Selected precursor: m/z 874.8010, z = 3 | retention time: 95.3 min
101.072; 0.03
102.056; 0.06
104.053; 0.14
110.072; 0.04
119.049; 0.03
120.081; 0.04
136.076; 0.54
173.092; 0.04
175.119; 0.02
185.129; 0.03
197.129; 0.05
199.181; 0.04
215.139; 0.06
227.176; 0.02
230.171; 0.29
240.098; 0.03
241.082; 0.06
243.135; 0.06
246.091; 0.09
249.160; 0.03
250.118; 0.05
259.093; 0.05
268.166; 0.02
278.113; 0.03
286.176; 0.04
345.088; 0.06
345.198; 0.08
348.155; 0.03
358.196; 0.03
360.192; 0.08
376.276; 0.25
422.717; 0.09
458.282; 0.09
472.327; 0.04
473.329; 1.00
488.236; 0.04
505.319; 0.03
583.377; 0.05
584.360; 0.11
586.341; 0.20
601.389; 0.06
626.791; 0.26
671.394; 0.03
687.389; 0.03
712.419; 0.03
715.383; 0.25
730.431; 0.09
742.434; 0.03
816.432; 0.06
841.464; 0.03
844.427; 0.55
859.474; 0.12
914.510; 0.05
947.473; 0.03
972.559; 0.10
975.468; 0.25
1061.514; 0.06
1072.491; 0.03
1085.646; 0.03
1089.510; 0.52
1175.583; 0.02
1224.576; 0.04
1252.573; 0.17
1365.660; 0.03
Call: (+229.16)-DLQEEMNYITAIIEEQPK(+229.16)
Probability: 99%
Alternative assignments: n/a
Molecular formula: C110[13C]8H190N24[15N]2O38S
Share of listed intensity explained: 86%
Bonds covered: 16 of 17
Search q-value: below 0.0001
Source protein: Protein farnesyltransferase/geranylgeranyltransferase type-1 subunit alpha (Fnta, Q61239)
Protein positions: 147-164
Protein's organism: Mus musculus
Observed mass: 2621.381 Da
Stretches of unproven order: T10-A11
Peaks accounted for:
101.072  imm. Q
102.056  imm. E
104.053  imm. M
136.076  imm. Y
173.092  int TA
185.129  int AI
197.129  int IT-H2O
199.181  int II-CO
215.139  int IT
227.176  int II
230.171  tag ion
241.082  int EE-H2O
243.135  int IE
246.091  int MN
250.118  int NY-CO
259.093  int EE
268.166  int ITA-H2O
278.113  int NY
286.176  int ITA
345.198  b1
376.276  y1
458.282  b2
473.329  y2
583.377  y3-H2O
584.360  y3-NH3
586.341  b3
601.389  y3
687.389  a4
712.419  y4-H2O
715.383  b4
730.431  y4
816.432  a5
841.464  y5-H2O
844.427  b5
859.474  y5
947.473  a6
972.559  y6
975.468  b6
1061.514  a7
1072.491  b7-NH3
1085.646  y7
1089.510  b7
1224.576  a8
1252.573  b8
1365.660  b9

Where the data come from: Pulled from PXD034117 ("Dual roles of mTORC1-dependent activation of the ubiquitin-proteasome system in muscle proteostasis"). The sample was obtained from Mus musculus. The proteins had been digested by trypsin. Analysis was carried out on Q Exactive HF.